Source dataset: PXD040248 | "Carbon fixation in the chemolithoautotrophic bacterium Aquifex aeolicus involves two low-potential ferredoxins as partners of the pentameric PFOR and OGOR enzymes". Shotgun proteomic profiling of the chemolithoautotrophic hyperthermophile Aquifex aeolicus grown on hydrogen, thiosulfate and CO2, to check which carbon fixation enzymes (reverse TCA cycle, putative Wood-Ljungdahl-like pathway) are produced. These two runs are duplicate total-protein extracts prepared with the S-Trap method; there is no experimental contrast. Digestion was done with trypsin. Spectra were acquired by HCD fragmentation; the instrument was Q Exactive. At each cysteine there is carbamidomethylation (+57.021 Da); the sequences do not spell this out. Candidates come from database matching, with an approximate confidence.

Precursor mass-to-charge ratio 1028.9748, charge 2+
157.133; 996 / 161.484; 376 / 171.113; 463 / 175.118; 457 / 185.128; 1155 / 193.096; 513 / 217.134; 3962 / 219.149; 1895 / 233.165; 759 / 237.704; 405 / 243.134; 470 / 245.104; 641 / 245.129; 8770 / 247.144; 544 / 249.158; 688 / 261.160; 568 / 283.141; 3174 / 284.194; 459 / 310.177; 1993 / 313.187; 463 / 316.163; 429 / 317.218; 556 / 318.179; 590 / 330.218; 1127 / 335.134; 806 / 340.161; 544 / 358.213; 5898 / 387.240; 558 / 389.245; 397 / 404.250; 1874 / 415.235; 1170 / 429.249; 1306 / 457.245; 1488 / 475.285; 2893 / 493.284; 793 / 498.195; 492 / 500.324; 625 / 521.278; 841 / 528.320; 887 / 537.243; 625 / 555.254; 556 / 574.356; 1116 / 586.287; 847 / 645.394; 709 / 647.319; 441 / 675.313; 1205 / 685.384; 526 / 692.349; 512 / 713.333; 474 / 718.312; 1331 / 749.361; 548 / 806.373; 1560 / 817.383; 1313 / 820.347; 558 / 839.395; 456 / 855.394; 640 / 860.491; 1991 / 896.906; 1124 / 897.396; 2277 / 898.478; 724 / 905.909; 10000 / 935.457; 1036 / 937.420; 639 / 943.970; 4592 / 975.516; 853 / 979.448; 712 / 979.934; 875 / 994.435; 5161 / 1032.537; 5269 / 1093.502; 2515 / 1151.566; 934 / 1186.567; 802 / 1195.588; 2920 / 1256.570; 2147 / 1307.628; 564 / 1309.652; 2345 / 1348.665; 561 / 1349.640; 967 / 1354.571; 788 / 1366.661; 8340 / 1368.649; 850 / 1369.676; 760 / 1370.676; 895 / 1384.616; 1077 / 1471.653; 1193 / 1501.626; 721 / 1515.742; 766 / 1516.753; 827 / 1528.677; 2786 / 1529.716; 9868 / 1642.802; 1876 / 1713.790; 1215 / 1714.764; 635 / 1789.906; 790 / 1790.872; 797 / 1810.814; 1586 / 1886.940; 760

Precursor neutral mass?
The calculation (m/z − 1.00728) × 2 returns 2055.935 Da.

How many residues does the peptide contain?
It contains 18 residues.

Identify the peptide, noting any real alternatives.
VFPGQGSQYVGMGYEFYK - 99%

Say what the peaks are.
310.18 -> y(2), 457.25 -> y(3), 749.36 -> y(5), 806.37 -> y(6), 937.42 -> y(7), 994.44 -> y(8), 1093.50 -> y(9), 1256.57 -> y(10), 1384.62 -> y(11), 1528.68 -> y(13), 1810.81 -> y(16), 905.91 -> y(16)^2, 979.45 -> y(17)^2, 247.14 -> b(2), 1471.65 -> b(14), 896.91 -> y(16)-18^2, 897.40 -> y(16)-17^2, 219.15 -> a(2), 283.14 -> PGQ internal, 340.16 -> PGQG internal, 555.25 -> PGQGSQ internal

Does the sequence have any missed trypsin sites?
None.

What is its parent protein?
Malonyl CoA-acyl carrier protein transacylase (fabD, O67041), residues 20 to 37.

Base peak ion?
That's y(16)^2 at m/z 905.909, in other words the last 16 residues (PGQGSQYVGMGYEFYK), charge 2+.